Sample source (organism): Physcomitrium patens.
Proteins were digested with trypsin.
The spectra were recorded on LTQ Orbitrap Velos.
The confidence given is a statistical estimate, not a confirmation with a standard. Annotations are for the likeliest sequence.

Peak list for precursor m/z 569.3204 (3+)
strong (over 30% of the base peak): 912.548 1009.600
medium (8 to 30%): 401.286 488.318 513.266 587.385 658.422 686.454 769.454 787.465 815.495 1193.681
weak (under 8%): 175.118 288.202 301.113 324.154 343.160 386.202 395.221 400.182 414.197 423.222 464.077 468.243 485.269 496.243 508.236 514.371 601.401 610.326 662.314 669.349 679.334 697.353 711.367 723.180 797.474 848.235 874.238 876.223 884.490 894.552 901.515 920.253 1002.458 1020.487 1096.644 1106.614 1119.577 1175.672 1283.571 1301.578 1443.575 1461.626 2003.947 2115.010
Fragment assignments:
175.118  y1
288.202  y2
401.286  y3
488.318  y4
587.385  y5
686.454  y6
815.495  y7
912.548  y8
1009.600  y9
1193.681  y11
400.182  b4
513.266  b5
697.353  b7
1020.487  b10
1175.672  y11-H2O
496.243  b5-NH3
679.334  b7-H2O
485.269  a5
301.113  internal ADN
324.154  internal PPE
343.160  internal DNL
414.197  internal ADNL
423.222  internal PPEV
508.236  internal PSPPE
Likeliest peptide: VADNLPSPPEVVSLLR - 99%
Modifications: none
Calculated monoisotopic mass: 1704.9410 Da
Precursor mass error: -1.0 ppm
Share of listed intensity explained: 72%
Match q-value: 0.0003
Source protein: Glucan endo-1,3-beta-D-glucosidase (LOC112294224, A9RSU6)
Protein's organism: Physcomitrium patens
Residues whose order the peaks leave open: V1-N4, P6-S7